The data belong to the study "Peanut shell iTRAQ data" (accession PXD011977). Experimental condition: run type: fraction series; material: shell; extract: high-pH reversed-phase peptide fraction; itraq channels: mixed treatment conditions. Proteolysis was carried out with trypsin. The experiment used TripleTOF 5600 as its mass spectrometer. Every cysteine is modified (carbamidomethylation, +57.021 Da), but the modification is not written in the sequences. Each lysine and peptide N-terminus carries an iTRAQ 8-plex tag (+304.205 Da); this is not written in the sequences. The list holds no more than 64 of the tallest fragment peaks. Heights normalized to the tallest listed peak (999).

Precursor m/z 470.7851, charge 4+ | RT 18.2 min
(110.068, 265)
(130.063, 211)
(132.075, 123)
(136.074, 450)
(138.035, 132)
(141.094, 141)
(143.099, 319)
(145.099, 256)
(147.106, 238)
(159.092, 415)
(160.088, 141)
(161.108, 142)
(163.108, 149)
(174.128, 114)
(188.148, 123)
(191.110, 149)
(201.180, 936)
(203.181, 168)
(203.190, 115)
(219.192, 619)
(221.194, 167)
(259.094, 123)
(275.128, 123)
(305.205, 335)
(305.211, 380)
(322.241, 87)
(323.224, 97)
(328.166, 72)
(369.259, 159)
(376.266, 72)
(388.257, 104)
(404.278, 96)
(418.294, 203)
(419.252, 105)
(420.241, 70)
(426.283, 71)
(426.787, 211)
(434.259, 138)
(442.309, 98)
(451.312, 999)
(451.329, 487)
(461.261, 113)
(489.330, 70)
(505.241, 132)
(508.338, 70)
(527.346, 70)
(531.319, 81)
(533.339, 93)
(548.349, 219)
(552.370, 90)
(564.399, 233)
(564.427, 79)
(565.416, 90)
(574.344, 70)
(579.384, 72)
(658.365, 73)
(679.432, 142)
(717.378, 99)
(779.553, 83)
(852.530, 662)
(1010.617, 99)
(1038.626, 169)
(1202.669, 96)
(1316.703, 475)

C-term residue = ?
Residue: lysine (K).

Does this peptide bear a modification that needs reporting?
No.

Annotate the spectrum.
451.312 -> y1, 564.399 -> y2, 679.432 -> y3, 369.259 -> b1(2+), 852.530 -> b2, 1038.626 -> b3, 1316.703 -> b5, 1010.617 -> a3, 136.074 -> imm. Y, 159.092 -> imm. W, 305.211 -> whole tag

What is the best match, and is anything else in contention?
* KDWYDIK	very strong

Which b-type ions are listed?
b1, b2, b3 and b5.

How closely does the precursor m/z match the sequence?
Theoretical m/z 470.7816; mass error +7.5 ppm.

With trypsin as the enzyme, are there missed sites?
The sequence shows 1: after K1.

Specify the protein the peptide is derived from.
Small ribosomal subunit protein eS1 (Ahy_B04g069428, A0A444ZCL6), residues 27 to 33; number of other genes with the same peptide: 4.